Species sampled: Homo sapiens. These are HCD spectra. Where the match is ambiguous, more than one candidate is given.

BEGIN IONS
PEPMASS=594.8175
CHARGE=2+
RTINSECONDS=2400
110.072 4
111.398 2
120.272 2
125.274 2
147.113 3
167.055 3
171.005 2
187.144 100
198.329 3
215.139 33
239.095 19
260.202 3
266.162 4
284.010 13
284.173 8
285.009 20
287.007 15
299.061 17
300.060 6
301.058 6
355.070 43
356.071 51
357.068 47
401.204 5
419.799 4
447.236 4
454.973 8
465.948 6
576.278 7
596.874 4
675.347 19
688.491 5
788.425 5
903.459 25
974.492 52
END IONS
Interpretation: TLADLVEYHK (99%)
Modified residues: none; Molecular formula: C54H85N13O17; Theoretical neutral mass: 1187.6186 Da; Bond coverage: 8 of 9; Source protein: SH2 domain-containing protein 4A (SH2D4A, Q9H788); Organism: Homo sapiens; Precursor neutral mass: 1187.620 Da; Order taken from the database: T1-L2
Interpreted peaks: 110.072 (immonium H), 147.113 (y1), 187.144 (a2), 215.139 (b2), 266.162 (y2-H2O), 284.173 (y2), 401.204 (b4), 447.236 (y3), 576.278 (y4), 675.347 (y5), 788.425 (y6), 903.459 (y7), 974.492 (y8)